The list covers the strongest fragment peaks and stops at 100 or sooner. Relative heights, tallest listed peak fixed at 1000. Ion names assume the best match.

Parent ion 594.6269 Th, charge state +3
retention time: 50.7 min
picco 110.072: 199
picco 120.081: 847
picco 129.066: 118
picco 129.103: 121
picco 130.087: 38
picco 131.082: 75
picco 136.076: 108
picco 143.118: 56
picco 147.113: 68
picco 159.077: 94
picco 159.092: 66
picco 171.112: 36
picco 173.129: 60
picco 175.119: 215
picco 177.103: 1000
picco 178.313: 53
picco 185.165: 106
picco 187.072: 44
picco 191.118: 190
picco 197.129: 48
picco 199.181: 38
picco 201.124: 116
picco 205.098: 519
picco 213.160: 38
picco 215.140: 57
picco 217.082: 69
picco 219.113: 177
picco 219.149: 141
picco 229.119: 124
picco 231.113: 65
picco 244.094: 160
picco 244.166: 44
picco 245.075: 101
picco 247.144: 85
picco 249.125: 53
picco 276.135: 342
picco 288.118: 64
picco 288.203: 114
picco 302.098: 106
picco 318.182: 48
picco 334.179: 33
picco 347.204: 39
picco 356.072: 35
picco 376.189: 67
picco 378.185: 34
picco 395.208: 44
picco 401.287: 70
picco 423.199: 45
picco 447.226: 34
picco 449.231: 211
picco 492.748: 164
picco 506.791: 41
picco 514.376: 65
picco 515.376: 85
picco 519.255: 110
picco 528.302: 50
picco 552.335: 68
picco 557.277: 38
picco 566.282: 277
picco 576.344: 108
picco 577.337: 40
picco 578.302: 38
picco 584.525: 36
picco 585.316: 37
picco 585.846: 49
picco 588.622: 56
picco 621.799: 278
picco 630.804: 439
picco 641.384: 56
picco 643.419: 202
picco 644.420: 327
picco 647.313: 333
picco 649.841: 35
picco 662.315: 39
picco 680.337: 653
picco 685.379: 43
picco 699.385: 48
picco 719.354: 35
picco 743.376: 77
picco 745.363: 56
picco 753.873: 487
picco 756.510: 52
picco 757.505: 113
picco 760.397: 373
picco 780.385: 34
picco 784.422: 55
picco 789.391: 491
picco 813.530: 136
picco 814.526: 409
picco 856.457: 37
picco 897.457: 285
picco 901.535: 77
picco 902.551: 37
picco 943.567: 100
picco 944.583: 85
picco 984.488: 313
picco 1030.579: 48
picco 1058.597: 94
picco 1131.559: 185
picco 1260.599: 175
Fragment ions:
y1: 175.12
y3: 347.20
y4: 519.26
y5: 647.31
y6: 760.40
y7: 897.46
y7 2+: 449.23
y8: 984.49
y8 2+: 492.75
y9: 1131.56
y9 2+: 566.28
y10: 1260.60
y10 2+: 630.80
y11 2+: 680.34
y12 2+: 753.87
y13 2+: 789.39
b2: 205.10
b3: 276.14
b4: 423.20
y6-NH3: 743.38
y9-H2O 2+: 557.28
y10-H2O 2+: 621.80
y12-NH3 2+: 745.36
a2: 177.10
a4: 395.21
parent-H2O 3+: 588.62
internal-FA-CO: 191.12
internal-VE-CO: 201.12
internal-FA: 219.11
internal-FV-CO: 219.15
internal-VE: 229.12
internal-D[Carbamidomethyl]A: 244.09
internal-FV: 247.14
internal-AFV: 318.18
internal-FVE: 376.19
internal-AFVE: 447.23
immonium H: 110.07
immonium F: 120.08
Proposed peptide: GFAFVEFSHLQD[Carbamidomethyl]ATR
Posterior probability: 0.90
Mods: carbamidomethylation on D12 | Intensity explained: 67% | From protein: RNA-binding protein 10 (RBM10, P98175) | Precursor neutral mass: 1780.859 Da

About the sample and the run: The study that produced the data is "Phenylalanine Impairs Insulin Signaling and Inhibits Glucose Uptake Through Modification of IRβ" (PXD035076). The analysed material came from Homo sapiens. The protease used was trypsin. Acquired on Orbitrap Fusion Lumos with HCD.